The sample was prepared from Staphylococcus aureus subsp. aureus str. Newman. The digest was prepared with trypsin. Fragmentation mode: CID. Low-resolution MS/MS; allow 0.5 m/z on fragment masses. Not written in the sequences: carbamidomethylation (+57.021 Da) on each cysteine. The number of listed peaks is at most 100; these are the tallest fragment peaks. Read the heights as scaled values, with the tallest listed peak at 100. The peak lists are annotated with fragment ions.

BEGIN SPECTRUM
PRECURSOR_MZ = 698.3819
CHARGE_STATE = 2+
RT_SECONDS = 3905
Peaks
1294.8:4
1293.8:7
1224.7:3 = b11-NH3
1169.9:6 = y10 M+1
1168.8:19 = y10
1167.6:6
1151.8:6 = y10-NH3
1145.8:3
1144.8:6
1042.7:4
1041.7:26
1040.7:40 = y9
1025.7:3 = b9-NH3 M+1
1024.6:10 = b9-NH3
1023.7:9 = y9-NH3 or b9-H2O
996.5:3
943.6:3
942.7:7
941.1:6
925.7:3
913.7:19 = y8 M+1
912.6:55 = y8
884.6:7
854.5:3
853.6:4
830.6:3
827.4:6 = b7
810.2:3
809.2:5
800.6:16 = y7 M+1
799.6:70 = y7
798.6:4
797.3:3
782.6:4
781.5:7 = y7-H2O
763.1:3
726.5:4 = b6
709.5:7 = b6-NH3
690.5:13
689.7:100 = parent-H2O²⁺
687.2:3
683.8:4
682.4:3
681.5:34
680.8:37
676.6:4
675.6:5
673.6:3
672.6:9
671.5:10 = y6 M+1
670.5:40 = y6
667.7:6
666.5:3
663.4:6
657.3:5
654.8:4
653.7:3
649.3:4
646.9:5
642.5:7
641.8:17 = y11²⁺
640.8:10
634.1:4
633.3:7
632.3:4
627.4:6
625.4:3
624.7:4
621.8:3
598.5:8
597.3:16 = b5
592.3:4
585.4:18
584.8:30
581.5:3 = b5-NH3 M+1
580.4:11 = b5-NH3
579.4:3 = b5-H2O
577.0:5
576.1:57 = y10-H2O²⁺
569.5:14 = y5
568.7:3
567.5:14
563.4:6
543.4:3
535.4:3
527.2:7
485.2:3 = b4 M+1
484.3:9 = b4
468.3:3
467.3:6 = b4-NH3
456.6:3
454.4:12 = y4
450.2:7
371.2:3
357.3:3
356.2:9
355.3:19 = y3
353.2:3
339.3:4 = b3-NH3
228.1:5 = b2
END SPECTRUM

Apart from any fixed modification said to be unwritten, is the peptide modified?
Yes, a heavy SILAC label on K12.

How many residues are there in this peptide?
12 residues long.

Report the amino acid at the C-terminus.
K, lysine.

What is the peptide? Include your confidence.
  LNQQLETDVSLK[Label:13C(6)15N(2)] - firm

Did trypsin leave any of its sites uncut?
There are none.